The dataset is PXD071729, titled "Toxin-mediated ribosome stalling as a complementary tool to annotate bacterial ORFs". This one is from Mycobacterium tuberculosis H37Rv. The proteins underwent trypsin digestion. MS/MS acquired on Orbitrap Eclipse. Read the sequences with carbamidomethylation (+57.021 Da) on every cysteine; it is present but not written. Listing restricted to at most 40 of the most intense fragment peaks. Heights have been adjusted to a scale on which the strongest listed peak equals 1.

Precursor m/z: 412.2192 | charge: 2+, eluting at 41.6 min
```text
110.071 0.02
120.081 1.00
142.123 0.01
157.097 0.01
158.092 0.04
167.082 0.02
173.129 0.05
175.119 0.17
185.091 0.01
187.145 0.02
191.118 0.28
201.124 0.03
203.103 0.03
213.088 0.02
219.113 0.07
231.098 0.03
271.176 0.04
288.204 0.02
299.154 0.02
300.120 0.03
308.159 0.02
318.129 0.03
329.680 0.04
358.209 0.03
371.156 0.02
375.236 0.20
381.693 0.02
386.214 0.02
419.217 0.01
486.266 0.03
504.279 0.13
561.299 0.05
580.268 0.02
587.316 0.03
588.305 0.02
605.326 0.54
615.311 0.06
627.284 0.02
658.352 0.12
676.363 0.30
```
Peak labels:
y1 175.12
y2 288.20
y3 375.24
y4 504.28
y5 605.33
y6 676.36
b2 219.11
y1-NH3 158.09
y2-NH3 271.18
y3-NH3 358.21
y4-H2O 486.27
y5-H2O 587.32
y5-NH3 588.31
y6-H2O 658.35
y6-H2O++ 329.68
a2 191.12
int SI-CO 173.13
int SI 201.12
int TE-CO 203.10
int TE-H2O 213.09
int TE 231.10
int TES-H2O 300.12
int TES 318.13
imm(F) 120.08
Likeliest peptide: FATESIR
Estimated probability: 0.99
Mods: none
Molecular formula: C36H58N10O12
Error: +0.3 ppm
Intensity explained: 91%
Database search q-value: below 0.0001
Protein match: Putative S-adenosyl-L-methionine-dependent methyltransferase Rv0726c (Rv0726c, P9WFI7)
Protein's organism: Mycobacterium tuberculosis
Precursor neutral mass: 822.424 Da
Order not fixed by the main ion series: none